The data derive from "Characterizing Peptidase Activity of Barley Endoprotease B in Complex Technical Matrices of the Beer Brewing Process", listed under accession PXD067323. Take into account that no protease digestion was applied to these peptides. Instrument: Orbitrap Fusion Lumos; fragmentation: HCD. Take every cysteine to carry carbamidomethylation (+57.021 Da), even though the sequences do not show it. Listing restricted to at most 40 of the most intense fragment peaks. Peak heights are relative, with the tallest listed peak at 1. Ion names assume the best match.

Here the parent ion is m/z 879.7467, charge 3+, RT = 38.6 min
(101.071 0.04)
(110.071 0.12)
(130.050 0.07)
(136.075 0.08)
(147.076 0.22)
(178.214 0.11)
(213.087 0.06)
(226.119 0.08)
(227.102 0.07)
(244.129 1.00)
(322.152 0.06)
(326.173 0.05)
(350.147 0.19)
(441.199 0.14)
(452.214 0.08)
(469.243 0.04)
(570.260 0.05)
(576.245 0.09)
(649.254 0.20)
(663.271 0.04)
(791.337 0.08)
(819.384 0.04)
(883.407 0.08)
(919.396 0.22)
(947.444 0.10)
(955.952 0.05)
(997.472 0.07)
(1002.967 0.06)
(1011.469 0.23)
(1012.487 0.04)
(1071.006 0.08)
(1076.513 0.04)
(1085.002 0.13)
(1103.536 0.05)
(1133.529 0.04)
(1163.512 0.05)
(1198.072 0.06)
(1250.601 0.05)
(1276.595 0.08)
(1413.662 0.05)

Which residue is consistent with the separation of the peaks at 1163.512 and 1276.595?
Taking the difference yields 113.083, in agreement with leucine or isoleucine (L/I), residue mass 113.084.

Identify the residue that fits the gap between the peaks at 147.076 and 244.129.
The residue matching the gap of 97.053 is proline (P), residue mass 97.053.

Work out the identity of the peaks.
y1: 147.076
y2: 244.129
y4: 469.243
b2: 213.087
b3: 350.147
b5: 576.245
b6: 663.271
b7: 791.337
b8: 919.396
b10: 1163.512
b11: 1276.595
b12: 1413.662
b14²⁺: 819.384
b15²⁺: 883.407
b16²⁺: 947.444
b17²⁺: 1011.469
b18²⁺: 1085.002
b19²⁺: 1133.529
y1-NH3: 130.050
y2-H2O: 226.119
y2-NH3: 227.102
y4-NH3: 452.214
b17-NH3²⁺: 1002.967
a3: 322.152
imm Q: 101.071
imm H: 110.071

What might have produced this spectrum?
#1 [-17.0265]-QTHPESQQPFIHHSQQQFPQPQ [99%]

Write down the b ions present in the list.
b2, b3, b5, b6, b7, b8, b10, b11, b12, b14, b15, b16, b17, b18 and b19.